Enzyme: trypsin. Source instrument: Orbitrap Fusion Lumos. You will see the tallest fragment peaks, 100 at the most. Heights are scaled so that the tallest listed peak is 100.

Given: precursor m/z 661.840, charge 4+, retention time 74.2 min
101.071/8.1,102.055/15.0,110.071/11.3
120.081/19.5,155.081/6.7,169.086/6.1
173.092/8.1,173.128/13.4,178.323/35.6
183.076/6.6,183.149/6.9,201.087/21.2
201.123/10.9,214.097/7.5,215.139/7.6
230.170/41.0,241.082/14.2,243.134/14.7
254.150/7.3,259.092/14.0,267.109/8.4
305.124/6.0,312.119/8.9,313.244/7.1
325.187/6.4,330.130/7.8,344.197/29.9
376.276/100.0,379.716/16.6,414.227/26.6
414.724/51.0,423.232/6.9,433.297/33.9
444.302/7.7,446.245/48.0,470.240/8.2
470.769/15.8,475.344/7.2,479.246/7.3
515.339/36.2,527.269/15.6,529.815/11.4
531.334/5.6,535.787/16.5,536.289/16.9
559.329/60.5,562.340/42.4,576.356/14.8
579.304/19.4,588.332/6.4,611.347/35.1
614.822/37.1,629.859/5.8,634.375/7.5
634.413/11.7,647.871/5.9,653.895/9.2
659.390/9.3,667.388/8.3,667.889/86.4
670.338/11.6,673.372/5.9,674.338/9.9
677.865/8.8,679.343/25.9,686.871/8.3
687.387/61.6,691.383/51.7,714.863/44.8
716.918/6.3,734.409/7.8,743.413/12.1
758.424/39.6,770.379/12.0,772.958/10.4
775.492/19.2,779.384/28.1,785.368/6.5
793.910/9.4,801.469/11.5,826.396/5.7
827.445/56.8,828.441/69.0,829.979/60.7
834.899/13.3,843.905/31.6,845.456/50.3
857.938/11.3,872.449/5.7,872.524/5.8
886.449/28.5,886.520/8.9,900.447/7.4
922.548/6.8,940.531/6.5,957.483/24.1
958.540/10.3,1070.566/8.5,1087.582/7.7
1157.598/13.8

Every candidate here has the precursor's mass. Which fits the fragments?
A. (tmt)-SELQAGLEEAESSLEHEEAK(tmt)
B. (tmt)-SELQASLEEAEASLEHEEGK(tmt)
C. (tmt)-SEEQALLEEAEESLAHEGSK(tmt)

B, that is, (tmt)-SELQASLEEAEASLEHEEGK(tmt).

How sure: firm, 99%
Peak annotations: 101.071 -> immonium Q | 102.055 -> immonium E | 110.071 -> immonium H | 173.092 -> int. EA-CO | 173.128 -> int. SL-CO | 183.076 -> int. EA-H2O | 201.087 -> int. EA | 201.123 -> int. SL | 215.139 -> int. EL-CO | 230.170 -> intact tag | 241.082 -> int. EE-H2O | 243.134 -> int. EL | 259.092 -> int. EE | 267.109 -> int. EH | 312.119 -> int. EEA-H2O | 330.130 -> int. EEA | 376.276 -> y_1 | 414.724 -> y_5^2 | 433.297 -> y_2 | 446.245 -> b_2 | 470.240 -> y_6-H2O^2 | 479.246 -> y_6^2 | 527.269 -> y_7-NH3^2 | 531.334 -> a_3 | 535.787 -> y_7^2 | 536.289 -> y_7^2 isotope | 559.329 -> b_3 | 562.340 -> y_3 | 579.304 -> y_8^2 | 614.822 -> y_9^2 | 659.390 -> a_4 | 670.338 -> y_10-H2O^2 | 673.372 -> y_4-H2O | 679.343 -> y_10^2 | 687.387 -> b_4 | 691.383 -> y_4 | 714.863 -> y_11^2 | 758.424 -> b_5 | 770.379 -> y_12-H2O^2 | 779.384 -> y_12^2 | 827.445 -> b_6-H2O | 828.441 -> y_5 | 834.899 -> y_13-H2O^2 | 843.905 -> y_13^2 | 845.456 -> b_6 | 900.447 -> y_14^2 | 940.531 -> b_7-H2O | 957.483 -> y_6 | 958.540 -> b_7 | 1070.566 -> y_7 | 1087.582 -> b_8 | 1157.598 -> y_8